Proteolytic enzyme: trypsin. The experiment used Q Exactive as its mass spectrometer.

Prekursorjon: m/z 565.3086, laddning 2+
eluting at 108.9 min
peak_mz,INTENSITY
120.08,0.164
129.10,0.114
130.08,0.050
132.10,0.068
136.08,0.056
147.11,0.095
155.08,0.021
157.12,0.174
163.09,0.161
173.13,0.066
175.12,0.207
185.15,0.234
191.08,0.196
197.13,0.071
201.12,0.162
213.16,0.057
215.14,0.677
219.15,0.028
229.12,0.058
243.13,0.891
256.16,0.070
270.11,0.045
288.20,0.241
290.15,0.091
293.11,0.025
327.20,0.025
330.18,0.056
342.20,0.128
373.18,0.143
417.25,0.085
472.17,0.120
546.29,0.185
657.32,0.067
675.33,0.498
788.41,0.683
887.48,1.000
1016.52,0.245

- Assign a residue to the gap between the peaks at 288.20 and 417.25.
  The gap amounts to 129.05; the matching residue is glutamate (E) at residue mass 129.04.

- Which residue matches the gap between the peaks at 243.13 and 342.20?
  Observed 99.07, residue mass 99.07, matched to valine (V).

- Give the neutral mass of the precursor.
  With 1.00728 as the proton mass, (m/z − 1.00728) × 2 = 1128.603 Da.

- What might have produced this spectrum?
  1) IEVLEEELR: firm

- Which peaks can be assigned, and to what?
  y1 175.12; y2 288.20; y3 417.25; y4 546.29; y5 675.33; y6 788.41; y7 887.48; y8 1016.52; b2 243.13; b3 342.20; y5-H2O 657.32; a2 215.14; int(EV-CO) 201.12; int(VL) 213.16; int(EV) 229.12